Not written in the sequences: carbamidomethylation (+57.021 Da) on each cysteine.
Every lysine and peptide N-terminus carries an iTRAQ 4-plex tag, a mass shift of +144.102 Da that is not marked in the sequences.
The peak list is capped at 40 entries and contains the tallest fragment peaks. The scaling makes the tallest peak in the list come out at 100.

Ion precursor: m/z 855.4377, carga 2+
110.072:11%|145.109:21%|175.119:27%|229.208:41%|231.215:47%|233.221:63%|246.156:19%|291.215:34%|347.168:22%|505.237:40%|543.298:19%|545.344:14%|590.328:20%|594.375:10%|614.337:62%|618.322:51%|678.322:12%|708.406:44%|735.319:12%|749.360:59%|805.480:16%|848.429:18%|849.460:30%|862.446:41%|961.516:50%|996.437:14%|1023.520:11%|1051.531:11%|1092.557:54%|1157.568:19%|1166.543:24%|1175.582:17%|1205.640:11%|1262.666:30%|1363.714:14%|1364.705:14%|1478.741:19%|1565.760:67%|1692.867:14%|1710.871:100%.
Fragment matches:
* 749.360 = b6
* 1092.557 = y10
* 618.322 = b5
* 961.516 = b8
* 862.446 = y8
* 505.237 = b4
* 1262.666 = y12
* 175.119 = y1
* 347.168 = b2
* 145.109 = cleaved tag
* 590.328 = a5
* 1478.741 = y14
* 246.156 = y2
* 848.429 = b7
* 1363.714 = y13
* 678.322 = y6
* 1205.640 = y11
Rank 1: SDTGLMVLAMTAEAR
Probability correct: 0.99
Not ruled out: n/a
Modified residues: only the fixed ones
Mass error: -0.1 ppm
Explained intensity: 42%
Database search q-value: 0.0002

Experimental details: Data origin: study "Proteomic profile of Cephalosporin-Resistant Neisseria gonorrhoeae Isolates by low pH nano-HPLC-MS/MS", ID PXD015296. The specimen is from Neisseria gonorrhoeae. Recorded for this sample: material: cells; medium: GC agar; time: 20 h growth; extract: whole-cell lysate, tryptic peptides; itraq channels: reference strain ATCC 49226 (114) and three cephalosporin-resistant clinical isolates (115, 116, 117). The sample was digested using trypsin. Run on Q Exactive.